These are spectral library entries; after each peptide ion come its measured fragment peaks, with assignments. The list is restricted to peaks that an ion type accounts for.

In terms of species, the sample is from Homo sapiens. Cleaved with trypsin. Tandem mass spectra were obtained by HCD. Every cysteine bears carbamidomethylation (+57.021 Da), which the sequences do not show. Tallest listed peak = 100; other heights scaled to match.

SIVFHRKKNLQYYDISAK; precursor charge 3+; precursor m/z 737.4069
101.071 12 Q immonium
110.071 53 H immonium
120.081 22 F immonium
129.102 100 y1-H2O
130.086 30 y1-NH3
136.075 30 Y immonium
147.113 44 y1
173.128 95 a2
200.138 6 y2-H2O
201.123 85 b2
218.150 25 y2
229.117 6 int(DI)
247.143 11 int(VF)
258.144 5 y5-H2O^2+
300.191 24 b3
305.181 29 y3
418.265 48 y4
498.812 6 b8^2+
637.679 8 y15^3+
667.390 6 b11-H2O^2+
670.699 24 y16^3+
676.401 9 b11^2+
731.735 40 p-NH3^3+
813.948 10 y13^2+
859.406 10 y7
882.478 23 y14^2+
896.981 56 b14^2+
953.522 8 b15^2+
956.018 42 y15^2+
987.474 8 y8
1005.546 31 y16^2+
Posterior probability: 99%